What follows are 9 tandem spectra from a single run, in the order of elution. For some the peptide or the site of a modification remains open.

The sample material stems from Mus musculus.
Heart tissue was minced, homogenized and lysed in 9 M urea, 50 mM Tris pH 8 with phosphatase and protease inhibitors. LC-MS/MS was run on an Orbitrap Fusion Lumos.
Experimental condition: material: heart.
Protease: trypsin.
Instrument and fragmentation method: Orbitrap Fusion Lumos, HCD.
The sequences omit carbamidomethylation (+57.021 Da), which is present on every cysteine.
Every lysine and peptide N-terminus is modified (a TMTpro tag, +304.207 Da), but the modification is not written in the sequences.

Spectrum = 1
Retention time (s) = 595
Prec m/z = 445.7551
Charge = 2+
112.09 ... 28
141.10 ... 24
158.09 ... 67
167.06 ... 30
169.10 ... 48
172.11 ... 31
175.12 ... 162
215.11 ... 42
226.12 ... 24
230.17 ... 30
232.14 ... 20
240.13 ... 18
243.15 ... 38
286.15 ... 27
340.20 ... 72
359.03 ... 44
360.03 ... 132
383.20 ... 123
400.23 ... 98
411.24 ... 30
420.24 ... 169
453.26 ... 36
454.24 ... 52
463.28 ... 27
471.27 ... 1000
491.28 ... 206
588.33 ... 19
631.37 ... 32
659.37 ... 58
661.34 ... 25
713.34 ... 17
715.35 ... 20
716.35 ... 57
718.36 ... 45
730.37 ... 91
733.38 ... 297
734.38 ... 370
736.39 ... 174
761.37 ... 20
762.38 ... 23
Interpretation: no peptide assigned

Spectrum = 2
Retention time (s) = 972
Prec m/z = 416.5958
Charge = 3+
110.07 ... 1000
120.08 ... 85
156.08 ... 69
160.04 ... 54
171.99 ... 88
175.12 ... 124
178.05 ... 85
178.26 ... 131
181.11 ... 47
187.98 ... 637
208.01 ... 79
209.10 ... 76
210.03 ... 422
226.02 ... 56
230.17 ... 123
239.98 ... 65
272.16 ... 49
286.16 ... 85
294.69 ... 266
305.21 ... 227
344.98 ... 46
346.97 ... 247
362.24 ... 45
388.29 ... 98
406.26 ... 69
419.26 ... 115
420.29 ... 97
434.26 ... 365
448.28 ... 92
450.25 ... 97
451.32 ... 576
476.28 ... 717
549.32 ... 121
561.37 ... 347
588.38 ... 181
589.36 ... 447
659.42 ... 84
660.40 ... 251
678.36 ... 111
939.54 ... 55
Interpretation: GGGIAHK (probable, 90%)
Modifications: only the fixed ones; Residues whose order the peaks leave open: none
Peak annotations: [(451.32, "y1"), (588.38, "y2"), (294.69, "y2²⁺"), (659.42, "y3"), (362.24, "b1"), (419.26, "b2"), (476.28, "b3"), (589.36, "b4"), (660.40, "b5"), (448.28, "a3"), (561.37, "a4"), (181.11, "int AH-CO"), (209.10, "int AH"), (110.07, "immonium H"), (305.21, "cleaved tag")]

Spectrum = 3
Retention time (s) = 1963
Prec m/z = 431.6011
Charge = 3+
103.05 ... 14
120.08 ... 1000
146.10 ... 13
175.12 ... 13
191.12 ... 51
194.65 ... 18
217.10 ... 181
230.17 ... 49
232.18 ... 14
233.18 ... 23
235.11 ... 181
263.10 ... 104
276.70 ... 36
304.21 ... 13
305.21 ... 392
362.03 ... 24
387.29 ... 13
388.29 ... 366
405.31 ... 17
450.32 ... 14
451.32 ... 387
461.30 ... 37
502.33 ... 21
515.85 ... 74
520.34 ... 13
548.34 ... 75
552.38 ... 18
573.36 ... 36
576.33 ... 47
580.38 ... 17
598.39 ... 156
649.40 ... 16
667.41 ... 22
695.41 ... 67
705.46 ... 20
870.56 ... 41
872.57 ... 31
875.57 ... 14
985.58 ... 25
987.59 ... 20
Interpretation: unidentified

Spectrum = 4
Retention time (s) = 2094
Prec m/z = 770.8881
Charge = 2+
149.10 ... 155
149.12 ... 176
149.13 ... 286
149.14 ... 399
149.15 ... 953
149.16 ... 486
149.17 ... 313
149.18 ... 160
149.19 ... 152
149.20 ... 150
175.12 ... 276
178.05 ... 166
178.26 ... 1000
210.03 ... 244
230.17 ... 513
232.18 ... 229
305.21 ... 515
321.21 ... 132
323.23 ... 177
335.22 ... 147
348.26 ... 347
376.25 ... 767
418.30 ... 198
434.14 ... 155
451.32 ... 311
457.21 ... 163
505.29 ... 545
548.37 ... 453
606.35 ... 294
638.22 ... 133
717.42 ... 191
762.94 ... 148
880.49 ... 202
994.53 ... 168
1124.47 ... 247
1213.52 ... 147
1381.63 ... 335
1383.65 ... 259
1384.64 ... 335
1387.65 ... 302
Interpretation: none found

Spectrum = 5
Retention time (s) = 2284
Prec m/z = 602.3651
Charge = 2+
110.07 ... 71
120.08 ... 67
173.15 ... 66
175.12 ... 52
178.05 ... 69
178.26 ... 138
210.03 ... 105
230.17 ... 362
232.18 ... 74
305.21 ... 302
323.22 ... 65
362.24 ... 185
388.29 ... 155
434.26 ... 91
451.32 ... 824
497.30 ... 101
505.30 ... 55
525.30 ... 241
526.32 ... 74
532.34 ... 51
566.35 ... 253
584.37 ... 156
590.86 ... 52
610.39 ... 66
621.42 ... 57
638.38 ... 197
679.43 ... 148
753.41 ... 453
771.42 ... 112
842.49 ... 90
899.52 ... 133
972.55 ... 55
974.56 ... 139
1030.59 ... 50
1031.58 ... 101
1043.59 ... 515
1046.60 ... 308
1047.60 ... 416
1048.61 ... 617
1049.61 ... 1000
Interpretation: not identified

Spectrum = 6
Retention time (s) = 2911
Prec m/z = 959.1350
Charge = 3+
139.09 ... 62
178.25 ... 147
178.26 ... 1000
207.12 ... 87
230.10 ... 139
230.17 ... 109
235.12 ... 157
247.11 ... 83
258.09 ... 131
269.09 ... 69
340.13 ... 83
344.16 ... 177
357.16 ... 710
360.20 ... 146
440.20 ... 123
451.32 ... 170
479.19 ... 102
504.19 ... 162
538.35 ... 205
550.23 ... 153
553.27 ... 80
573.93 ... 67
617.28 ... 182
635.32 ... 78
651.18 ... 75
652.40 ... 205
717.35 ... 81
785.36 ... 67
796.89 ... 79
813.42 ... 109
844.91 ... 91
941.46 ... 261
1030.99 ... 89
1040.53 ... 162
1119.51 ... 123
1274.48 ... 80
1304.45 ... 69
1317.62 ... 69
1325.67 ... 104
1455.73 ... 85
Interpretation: no confident match

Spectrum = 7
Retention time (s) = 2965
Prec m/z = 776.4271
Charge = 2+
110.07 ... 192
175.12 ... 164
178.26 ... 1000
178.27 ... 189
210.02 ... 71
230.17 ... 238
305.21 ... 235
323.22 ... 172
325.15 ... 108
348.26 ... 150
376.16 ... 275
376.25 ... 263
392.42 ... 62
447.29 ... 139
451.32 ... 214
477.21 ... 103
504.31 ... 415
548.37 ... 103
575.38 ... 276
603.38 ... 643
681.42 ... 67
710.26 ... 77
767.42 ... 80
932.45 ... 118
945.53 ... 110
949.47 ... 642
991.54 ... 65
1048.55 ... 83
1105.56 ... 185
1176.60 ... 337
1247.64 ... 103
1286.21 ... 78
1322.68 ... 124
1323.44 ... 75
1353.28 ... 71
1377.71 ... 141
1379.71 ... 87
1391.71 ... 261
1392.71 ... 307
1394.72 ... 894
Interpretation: AARGSCVSRQR (possible, 60%)
Peak annotations: [(175.12, "y1"), (1105.56, "y9"), (1176.60, "y10"), (376.25, "b1"), (447.29, "b2"), (348.26, "a1"), (767.42, "precursor-H2O²⁺"), (305.21, "cleaved tag")]

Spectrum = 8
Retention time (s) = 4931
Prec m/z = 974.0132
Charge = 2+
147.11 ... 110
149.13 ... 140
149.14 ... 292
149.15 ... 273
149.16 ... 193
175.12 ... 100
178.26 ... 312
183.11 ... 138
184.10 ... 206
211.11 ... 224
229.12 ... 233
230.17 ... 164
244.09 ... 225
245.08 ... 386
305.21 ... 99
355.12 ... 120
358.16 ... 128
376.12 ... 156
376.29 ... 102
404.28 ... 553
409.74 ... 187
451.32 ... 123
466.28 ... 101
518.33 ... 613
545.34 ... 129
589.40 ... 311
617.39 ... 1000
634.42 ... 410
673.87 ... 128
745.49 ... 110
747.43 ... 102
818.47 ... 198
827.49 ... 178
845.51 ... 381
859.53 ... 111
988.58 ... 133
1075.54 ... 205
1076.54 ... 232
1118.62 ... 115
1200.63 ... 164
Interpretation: no confident match

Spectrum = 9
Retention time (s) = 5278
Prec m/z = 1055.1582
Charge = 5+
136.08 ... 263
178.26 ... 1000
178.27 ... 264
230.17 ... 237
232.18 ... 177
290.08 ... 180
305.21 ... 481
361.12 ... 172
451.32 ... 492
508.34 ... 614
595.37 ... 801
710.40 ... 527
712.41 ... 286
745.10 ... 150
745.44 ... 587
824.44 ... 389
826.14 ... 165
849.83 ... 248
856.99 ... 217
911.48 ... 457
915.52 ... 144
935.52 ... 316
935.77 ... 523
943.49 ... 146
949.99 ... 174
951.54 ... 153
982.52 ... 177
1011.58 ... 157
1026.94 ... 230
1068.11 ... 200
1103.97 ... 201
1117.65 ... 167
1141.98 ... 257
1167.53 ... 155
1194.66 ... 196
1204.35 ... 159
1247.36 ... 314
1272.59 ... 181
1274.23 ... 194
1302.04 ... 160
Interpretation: unassigned